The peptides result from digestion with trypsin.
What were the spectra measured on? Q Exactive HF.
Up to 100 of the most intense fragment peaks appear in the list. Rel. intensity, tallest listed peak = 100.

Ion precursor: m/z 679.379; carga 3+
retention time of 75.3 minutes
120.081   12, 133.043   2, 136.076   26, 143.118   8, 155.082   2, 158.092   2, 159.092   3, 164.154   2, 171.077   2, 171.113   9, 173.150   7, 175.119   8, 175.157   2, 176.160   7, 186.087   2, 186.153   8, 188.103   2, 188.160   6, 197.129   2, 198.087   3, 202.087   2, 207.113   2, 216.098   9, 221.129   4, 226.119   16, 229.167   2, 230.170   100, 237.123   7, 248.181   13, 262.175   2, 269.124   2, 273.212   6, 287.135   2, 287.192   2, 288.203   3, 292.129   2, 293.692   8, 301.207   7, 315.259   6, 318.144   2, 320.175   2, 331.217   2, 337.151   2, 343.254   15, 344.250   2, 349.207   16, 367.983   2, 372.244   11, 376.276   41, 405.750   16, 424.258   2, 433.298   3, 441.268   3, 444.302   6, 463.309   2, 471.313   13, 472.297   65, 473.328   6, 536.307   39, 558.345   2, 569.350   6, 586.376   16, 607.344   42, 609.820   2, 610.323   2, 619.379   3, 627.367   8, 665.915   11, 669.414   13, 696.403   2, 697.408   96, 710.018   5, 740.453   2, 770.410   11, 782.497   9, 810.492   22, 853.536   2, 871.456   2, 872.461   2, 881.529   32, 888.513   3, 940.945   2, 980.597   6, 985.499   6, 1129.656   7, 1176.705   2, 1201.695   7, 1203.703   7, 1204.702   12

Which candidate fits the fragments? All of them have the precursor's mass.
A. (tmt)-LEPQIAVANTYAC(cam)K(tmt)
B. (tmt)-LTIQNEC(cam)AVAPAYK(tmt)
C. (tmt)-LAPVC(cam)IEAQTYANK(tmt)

(A)

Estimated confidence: very high, 99%
Ion assignments: 376.276 [y1+] | 536.307 [y2+] | 607.344 [y3+] | 770.410 [y4+] | 871.456 [y5+] | 985.499 [y6+] | 343.254 [b1+] | 472.297 [b2+] | 569.350 [b3+] | 697.408 [b4+] | 810.492 [b5+] | 881.529 [b6+] | 980.597 [b7+] | 315.259 [a1+] | 444.302 [a2+] | 669.414 [a4+] | 782.497 [a5+] | 853.536 [a6+] | 143.118 [int(AV-CO)] | 158.092 [int(AN-CO)] | 171.113 [int(AV)] | 186.087 [int(AN)] | 188.103 [int(NT-CO)] | 198.087 [int(NT-H2O)] | 216.098 [int(NT)] | 226.119 [int(PQ)] | 269.124 [int(ANT-H2O)] | 287.135 [int(ANT)] | 133.043 [imm(C(cam))] | 136.076 [imm(Y)] | 230.170 [whole tag]